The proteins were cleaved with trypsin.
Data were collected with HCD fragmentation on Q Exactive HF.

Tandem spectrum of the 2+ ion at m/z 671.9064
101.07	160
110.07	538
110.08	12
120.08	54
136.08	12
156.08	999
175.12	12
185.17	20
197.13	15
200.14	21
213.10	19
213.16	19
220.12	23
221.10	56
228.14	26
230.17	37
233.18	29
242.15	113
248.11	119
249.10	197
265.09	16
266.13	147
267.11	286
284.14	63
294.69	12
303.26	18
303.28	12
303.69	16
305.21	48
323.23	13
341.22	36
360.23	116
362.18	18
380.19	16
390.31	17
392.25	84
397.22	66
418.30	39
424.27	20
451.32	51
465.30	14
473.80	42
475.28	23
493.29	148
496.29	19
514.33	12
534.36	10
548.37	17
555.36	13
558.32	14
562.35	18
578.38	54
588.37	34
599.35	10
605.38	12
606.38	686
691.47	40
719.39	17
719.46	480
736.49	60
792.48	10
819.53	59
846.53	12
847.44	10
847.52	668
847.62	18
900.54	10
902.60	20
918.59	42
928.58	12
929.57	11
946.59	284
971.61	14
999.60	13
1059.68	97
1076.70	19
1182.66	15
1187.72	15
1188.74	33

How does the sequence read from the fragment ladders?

The precursor at m/z 671.9064 with charge 2+ has a neutral mass of 1341.798 Da.

For the y series, read from the C-terminus and start from water plus a proton (19.018):
y1 156.08: +137.06 = H
y2 284.14: +128.06 = Q
y3 397.22: +113.08 = L/I
y4 496.29: +99.07 = V
What is left from the last y ion to MH+: 846.52 = residues left unassigned

Reading from the N-terminal end, the b series starts at a proton (1.007):
b1 392.25: +391.24 = S with the terminal +304.21
b2 493.29: +101.04 = T
b3 606.38: +113.09 = L/I
b4 719.46: +113.08 = L/I
b5 847.52: +128.06 = Q
b6 946.59: +99.07 = V
b7 1059.68: +113.09 = L/I
Step from the last b ion to MH+ less water: 265.11 = possibly H + Q

We match the spectrum to [+304.2071]-STLLQVLQH, calculated mass 1341.794 Da. These steps cannot tell L from I.

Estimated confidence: high
Ion assignments: 101.07 [imm Q], 110.07 [imm H], 156.08 [y1], 185.17 [int. VL-CO], 200.14 [int. QV-CO], 213.16 [int. VL], 228.14 [int. QV], 242.15 [int. LQ], 266.13 [y2-H2O], 267.11 [y2-NH3], 284.14 [y2], 305.21 [intact tag], 341.22 [int. LQV], 380.19 [y3-NH3], 392.25 [b1], 397.22 [y3], 465.30 [a2], 475.28 [b2-H2O], 493.29 [b2], 496.29 [y4], 578.38 [a3], 588.37 [b3-H2O], 606.38 [b3], 691.47 [a4], 719.46 [b4], 819.53 [a5], 847.52 [b5], 918.59 [a6], 928.58 [b6-H2O], 929.57 [b6-NH3], 946.59 [b6], 1059.68 [b7]